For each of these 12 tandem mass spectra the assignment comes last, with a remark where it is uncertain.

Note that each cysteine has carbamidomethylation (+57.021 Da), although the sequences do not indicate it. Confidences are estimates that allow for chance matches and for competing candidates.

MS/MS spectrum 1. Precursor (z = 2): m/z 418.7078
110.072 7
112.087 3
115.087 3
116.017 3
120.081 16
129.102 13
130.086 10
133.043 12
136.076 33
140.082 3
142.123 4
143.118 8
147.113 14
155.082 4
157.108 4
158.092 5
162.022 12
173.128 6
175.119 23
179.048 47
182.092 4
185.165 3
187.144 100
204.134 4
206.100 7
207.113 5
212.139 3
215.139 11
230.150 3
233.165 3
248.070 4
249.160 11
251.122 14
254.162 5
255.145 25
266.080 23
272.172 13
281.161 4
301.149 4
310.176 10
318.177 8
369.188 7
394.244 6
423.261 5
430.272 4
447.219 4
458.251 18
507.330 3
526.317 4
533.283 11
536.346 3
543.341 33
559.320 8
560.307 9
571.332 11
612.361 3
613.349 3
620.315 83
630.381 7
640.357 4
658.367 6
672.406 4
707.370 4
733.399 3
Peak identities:
y1 +C	179.05
y2 +S	266.08
b2 +RP	254.16
b4 +FG	458.25
b5 +I	571.33
b6 +S	658.37
y2-H2O	248.07
b6-H2O	640.36
a5	543.34
imm. R-NH3	112.09
imm. F	120.08
imm. C(cam)	133.04
Call: RPFGISC
How sure: toss-up
Other candidates: RPFGLSC (toss-up)
Neutral mass: 835.401 Da

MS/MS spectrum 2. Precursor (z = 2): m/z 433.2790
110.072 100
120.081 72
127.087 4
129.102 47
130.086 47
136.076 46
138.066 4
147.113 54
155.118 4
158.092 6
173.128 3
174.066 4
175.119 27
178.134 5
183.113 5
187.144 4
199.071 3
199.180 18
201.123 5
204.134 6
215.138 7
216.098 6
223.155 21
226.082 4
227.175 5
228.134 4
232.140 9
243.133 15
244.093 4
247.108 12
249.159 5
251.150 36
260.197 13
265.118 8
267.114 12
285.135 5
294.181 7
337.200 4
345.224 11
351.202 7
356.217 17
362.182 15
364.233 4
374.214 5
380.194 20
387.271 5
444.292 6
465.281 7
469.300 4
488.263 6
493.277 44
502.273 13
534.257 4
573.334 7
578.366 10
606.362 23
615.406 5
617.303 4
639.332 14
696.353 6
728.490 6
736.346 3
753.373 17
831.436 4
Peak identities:
y1 +K	147.11
y2 +I	260.20
y5 +ELL	615.41
y6 +L	728.49
b2 +HL	251.15
b3 +E	380.19
b4 +L	493.28
b5 +L	606.36
y1-H2O	129.10
y1-NH3	130.09
b3-H2O	362.18
a2	223.16
a4	465.28
a5	578.37
internal LL-CO	199.18
internal LE-CO	215.14
internal LL	227.18
internal LE	243.13
internal LEL	356.22
internal LELL	469.30
imm. H	110.07
Call: HLELLIK
How sure: near certain
PTMs: none | Share of listed intensity explained: 56% | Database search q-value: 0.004 | Neutral mass: 864.543 Da

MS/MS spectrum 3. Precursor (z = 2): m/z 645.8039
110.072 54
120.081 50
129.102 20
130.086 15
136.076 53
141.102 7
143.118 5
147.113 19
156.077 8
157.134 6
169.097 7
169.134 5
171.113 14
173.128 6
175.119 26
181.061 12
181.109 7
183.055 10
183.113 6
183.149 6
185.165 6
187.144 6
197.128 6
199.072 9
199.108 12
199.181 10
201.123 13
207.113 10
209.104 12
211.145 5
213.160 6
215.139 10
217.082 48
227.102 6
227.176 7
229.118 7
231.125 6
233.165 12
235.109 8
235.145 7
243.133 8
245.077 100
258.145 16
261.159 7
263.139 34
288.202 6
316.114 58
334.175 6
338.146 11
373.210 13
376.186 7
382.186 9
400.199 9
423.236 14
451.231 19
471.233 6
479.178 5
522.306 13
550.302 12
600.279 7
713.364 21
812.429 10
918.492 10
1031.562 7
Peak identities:
y2 +PF	263.14
y3 +H	400.20
y4 +A	471.23
y5 +E	600.28
y6 +L	713.36
y7 +V	812.43
b2 +DE	245.08
b3 +A	316.11
b4 +Y	479.18
y3-H2O	382.19
a2	217.08
internal AH-CO	181.11
internal VL-CO	185.17
internal AY-CO	207.11
internal AH	209.10
internal VL	213.16
internal LE-CO	215.14
internal AY	235.11
internal LE	243.13
internal AYV	334.18
internal EAH	338.15
internal LEAH	451.23
imm. H	110.07
imm. F	120.08
imm. Y	136.08
Call: DEAYVLEAHPF
How sure: near certain
PTMs: none | Share of listed intensity explained: 60% | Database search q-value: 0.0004 | Neutral mass: 1289.593 Da

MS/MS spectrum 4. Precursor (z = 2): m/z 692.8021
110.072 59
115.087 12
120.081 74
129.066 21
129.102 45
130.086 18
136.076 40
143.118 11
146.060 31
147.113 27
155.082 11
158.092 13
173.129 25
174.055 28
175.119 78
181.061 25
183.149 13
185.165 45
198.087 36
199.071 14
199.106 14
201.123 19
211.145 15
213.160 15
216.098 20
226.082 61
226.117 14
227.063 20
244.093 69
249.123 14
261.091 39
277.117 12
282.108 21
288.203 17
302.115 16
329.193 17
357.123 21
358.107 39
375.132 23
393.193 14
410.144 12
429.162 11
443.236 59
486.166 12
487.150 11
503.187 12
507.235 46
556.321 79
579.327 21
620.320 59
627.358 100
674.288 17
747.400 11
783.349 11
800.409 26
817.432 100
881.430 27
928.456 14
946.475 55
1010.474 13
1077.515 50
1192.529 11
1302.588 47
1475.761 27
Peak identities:
y1 +R	175.12
y3 +AM[Oxidation]	393.19
y4 +N	507.24
y5 +I	620.32
y7 +W[Trp->Kynurenin]A	881.43
y8 +E	1010.47
b2 +QD	244.09
b3 +M	375.13
y1-NH3	158.09
y3-CH4SO	329.19
y4-CH4SO	443.24
y5-CH4SO	556.32
y6-CH4SO	627.36
y7-CH4SO	817.43
y8-CH4SO	946.48
y9-CH4SO	1077.52
b2-H2O	226.08
b2-NH3	227.06
b3-H2O	357.12
b3-NH3	358.11
b4-H2O	486.17
b4-NH3	487.15
a2	216.10
Call: QDMEW[Trp->Kynurenin]AINAM[Oxidation]R
How sure: very likely
PTMs: oxidation to kynurenine on W5 and oxidation on M10 | Share of listed intensity explained: 51% | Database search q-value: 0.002 | Neutral mass: 1383.590 Da

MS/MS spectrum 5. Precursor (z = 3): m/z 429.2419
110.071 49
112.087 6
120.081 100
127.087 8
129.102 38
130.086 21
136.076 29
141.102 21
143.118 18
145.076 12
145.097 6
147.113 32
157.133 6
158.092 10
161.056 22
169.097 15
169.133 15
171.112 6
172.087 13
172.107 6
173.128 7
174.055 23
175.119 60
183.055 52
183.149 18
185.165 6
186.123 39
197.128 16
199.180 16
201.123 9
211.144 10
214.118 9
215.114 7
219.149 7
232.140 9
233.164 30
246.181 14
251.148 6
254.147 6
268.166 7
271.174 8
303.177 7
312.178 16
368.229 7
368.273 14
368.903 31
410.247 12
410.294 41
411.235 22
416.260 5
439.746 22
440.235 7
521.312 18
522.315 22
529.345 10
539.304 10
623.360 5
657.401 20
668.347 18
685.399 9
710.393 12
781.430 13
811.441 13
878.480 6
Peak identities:
y1 +R	175.12
y2 +H	312.18
y4 +PL	522.32
y5 +T	623.36
y6 +S	710.39
y7 +T	811.44
b2 +NV	214.12
y1-NH3	158.09
y5-H2O^2	303.18
a2	186.12
imm. H	110.07
imm. R-NH3	112.09
imm. F	120.08
Call: NVIFTSTPLHR at M+1
How sure: near certain
PTMs: none | Share of listed intensity explained: 31% | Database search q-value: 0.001 | Neutral mass: 1284.704 Da (M+1 peak)

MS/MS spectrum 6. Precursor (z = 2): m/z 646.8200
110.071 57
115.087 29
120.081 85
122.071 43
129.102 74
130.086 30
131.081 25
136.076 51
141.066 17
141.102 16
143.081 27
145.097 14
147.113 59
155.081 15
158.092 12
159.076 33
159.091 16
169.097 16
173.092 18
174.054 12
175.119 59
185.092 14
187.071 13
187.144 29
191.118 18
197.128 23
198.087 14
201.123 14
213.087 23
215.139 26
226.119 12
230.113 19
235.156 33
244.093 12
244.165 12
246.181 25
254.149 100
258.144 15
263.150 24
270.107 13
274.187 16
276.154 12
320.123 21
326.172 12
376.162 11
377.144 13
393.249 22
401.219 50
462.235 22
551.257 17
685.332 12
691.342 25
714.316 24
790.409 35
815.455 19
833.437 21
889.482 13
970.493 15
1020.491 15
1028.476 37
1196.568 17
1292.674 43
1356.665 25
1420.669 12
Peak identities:
y1 +K	147.11
y2 +E	276.15
y3 +W	462.24
y5 +TQ	691.34
y6 +V	790.41
y7 +V	889.48
b2 +GT	159.08
y1-H2O	129.10
y1-NH3	130.09
y2-H2O	258.14
b2-H2O	141.07
b3-H2O	198.09
a2	131.08
imm. W	159.09
Call: GTGDAVVTQWEK at M+2
How sure: very likely
PTMs: none | Share of listed intensity explained: 24% | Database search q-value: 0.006 | Neutral mass: 1291.625 Da (M+2 peak)

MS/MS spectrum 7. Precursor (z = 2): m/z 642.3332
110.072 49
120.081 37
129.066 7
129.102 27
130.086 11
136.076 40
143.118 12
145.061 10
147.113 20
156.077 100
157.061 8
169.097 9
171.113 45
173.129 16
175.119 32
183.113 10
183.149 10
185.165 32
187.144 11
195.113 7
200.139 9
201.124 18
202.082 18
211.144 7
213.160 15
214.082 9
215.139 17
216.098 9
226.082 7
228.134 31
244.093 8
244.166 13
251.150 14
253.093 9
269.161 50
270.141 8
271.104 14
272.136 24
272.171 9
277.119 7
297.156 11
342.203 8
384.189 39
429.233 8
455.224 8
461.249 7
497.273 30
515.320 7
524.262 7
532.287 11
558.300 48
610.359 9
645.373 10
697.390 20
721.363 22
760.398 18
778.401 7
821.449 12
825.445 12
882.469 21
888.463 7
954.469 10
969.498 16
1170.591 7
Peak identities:
y1 +H	156.08
y2 +L	269.16
y3 +D	384.19
y4 +L	497.27
y5 +I	610.36
y6 +S	697.39
y8 +GA	825.45
y9 +G	882.47
y10 +S	969.50
b2 +LG	171.11
b3 +G	228.13
y2-H2O	251.15
b4-H2O	297.16
a2	143.12
a3	200.14
internal GA	129.07
internal GS	145.06
internal SI-CO	173.13
internal SI-H2O	183.11
internal SI	201.12
internal GGS	202.08
internal GAS	216.10
internal ILD	342.20
internal SILD	429.23
imm. H	110.07
Call: LGGSSGGASILDLH
How sure: near certain
PTMs: none | Share of listed intensity explained: 50% | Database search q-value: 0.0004 | Neutral mass: 1282.652 Da

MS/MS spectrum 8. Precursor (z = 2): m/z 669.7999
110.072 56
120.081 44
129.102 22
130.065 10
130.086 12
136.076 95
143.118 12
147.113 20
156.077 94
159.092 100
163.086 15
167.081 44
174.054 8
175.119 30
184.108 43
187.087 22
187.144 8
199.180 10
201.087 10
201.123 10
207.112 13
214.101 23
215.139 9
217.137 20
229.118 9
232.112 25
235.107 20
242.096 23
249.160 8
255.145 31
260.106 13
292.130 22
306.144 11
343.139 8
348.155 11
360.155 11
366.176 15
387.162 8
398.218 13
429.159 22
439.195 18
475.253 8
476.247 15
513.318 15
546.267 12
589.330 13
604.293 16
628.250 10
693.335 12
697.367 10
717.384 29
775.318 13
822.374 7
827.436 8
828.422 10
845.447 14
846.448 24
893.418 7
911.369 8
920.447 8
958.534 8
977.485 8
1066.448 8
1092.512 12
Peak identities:
y1 +H	156.08
y2 +V	255.15
y4 +YQ	546.27
y5 +F	693.34
y6 +E	822.37
y7 +A	893.42
b2 +QM	260.11
y3-NH3	366.18
b2-H2O	242.10
b3-NH3	429.16
b5-H2O	628.25
b6-H2O	775.32
b8-H2O	1066.45
a2	232.11
internal AE	201.09
internal YQ	292.13
internal AEF	348.16
internal FYQ	439.20
imm. H	110.07
imm. F	120.08
imm. Y	136.08
imm. W	159.09
Call: QMWAEFYQVH
How sure: near certain
PTMs: none | Share of listed intensity explained: 51% | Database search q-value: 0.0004 | Neutral mass: 1337.585 Da

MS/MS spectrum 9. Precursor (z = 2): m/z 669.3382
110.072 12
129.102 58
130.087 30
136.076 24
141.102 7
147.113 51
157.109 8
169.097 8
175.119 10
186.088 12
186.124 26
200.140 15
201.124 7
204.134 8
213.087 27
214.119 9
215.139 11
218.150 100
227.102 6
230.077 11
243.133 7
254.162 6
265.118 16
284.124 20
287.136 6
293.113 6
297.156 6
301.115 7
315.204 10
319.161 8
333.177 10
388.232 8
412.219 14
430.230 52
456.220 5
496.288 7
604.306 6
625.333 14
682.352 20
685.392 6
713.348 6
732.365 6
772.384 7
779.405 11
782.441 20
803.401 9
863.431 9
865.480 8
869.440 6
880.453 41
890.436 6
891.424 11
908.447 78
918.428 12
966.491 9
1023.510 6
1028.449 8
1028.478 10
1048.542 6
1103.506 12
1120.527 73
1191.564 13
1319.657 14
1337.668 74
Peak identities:
y1 +K	147.11
y2 +A	218.15
y3 +N[Deamidated]	333.18
y4 +P	430.23
y7 +GPE	713.35
b2 +RP	254.16
b4 +LE	496.29
b5 +E	625.33
b6 +G	682.35
b7 +P	779.41
b8 +E	908.45
b10 +PN[Deamidated]	1120.53
b11 +A	1191.56
y1-H2O	129.10
y1-NH3	130.09
y2-H2O	200.14
y2-NH3	201.12
y4-H2O	412.22
b8-H2O	890.44
b8-NH3	891.42
b10-NH3	1103.51
a8	880.45
parent	1337.67
internal PN[Deamidated]	213.09
internal LE-CO	215.14
internal PE	227.10
internal LE	243.13
internal EGP	284.12
Call: RPLEEGPEPN[Deamidated]AK
How sure: near certain
PTMs: deamidation on N10 | Share of listed intensity explained: 69% | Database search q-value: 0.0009 | Neutral mass: 1336.662 Da

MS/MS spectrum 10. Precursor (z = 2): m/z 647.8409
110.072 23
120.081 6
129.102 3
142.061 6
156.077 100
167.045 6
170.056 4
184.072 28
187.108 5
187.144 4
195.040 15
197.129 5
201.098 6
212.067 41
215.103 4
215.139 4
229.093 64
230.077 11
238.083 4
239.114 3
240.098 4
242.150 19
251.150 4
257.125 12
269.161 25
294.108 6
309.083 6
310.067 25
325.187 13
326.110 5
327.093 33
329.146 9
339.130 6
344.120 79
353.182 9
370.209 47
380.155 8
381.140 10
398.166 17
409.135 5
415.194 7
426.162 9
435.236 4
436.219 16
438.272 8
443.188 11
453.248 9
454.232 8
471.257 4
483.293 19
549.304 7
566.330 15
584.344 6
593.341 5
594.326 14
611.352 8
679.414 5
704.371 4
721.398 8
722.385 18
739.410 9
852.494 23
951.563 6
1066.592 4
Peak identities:
y1 +H	156.08
y2 +I	269.16
y3 +T	370.21
y4 +L	483.29
y5 +Q	611.35
y6 +Q	739.41
y7 +L	852.49
y8 +V	951.56
y9 +D	1066.59
b2 +NN	229.09
b3 +D	344.12
b4 +V	443.19
y2-H2O	251.15
y5-H2O	593.34
y5-NH3	594.33
y6-H2O	721.40
y6-NH3	722.39
b2-NH3	212.07
b3-H2O	326.11
b3-NH3	327.09
b4-NH3	426.16
a2	201.10
a4	415.19
internal DV-CO	187.11
internal LT-CO	187.14
internal LT-H2O	197.13
internal DV	215.10
internal LT	215.14
internal ND	230.08
internal LQ	242.15
internal QQ	257.13
internal NDV	329.15
internal QQLT	471.26
imm. H	110.07
Call: NNDVLQQLTIH
How sure: near certain
PTMs: none | Share of listed intensity explained: 71% | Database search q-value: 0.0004 | Neutral mass: 1293.667 Da

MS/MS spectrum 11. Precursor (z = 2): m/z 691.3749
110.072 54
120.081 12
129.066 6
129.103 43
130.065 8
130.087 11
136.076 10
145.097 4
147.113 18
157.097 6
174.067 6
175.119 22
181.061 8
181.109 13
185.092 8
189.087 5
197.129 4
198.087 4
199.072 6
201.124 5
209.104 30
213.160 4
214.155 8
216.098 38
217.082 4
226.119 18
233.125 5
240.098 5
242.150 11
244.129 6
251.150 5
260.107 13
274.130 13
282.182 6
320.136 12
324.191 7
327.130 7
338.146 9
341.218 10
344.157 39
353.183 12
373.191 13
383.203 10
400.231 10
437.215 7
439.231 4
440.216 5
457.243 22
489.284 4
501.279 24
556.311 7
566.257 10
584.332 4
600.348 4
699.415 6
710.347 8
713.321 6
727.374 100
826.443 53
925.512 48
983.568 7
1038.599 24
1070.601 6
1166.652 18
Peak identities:
y1 +R	175.12
y3 +PQ	400.23
y4 +T	501.28
y6 +PE	727.37
y7 +V	826.44
y8 +V	925.51
y9 +L	1038.60
y10 +Q	1166.65
b2 +SQ	216.10
b3 +Q	344.16
b4 +L	457.24
b5 +V	556.31
y3-NH3	383.20
y6-NH3	710.35
b2-H2O	198.09
b2-NH3	199.07
b3-NH3	327.13
b4-H2O	439.23
b4-NH3	440.22
internal VP	197.13
internal LV	213.16
internal QL-CO	214.16
internal PQ	226.12
internal QL	242.15
internal QLV	341.22
Call: SQQLVVPETPQR
How sure: near certain
PTMs: none | Share of listed intensity explained: 55% | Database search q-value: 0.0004 | Neutral mass: 1380.735 Da

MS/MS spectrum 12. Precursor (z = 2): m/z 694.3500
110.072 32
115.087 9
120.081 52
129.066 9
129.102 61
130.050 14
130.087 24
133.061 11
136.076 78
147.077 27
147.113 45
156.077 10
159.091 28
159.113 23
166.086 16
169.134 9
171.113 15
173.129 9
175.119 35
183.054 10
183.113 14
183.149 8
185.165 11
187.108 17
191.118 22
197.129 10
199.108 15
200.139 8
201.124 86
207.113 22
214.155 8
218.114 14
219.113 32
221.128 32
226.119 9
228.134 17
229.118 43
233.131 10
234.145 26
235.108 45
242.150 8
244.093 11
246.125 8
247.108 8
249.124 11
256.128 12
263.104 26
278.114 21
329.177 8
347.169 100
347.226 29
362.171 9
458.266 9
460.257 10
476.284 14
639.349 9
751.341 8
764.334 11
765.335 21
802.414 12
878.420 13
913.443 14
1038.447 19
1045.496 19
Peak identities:
y1 +K	147.11
y4 +SNK	476.28
y5 +Y	639.35
y6 +Y	802.41
y8 +DQ	1045.50
b2 +DL	229.12
y1-H2O	129.10
y1-NH3	130.09
y7-NH3	913.44
a2	201.12
imm. Y	136.08
Call: DLLDQYYSNKK at M+1
How sure: near certain
PTMs: none | Share of listed intensity explained: 29% | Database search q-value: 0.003 | Neutral mass: 1386.685 Da (M+1 peak)

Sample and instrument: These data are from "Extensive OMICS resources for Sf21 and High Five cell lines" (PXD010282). The study covers Spodoptera frugiperda and Trichoplusia ni. Enzymatic digestion was performed using trypsin. The peak lists were processed by MaxQuant, which moves fragments of known charge to their 1+ m/z.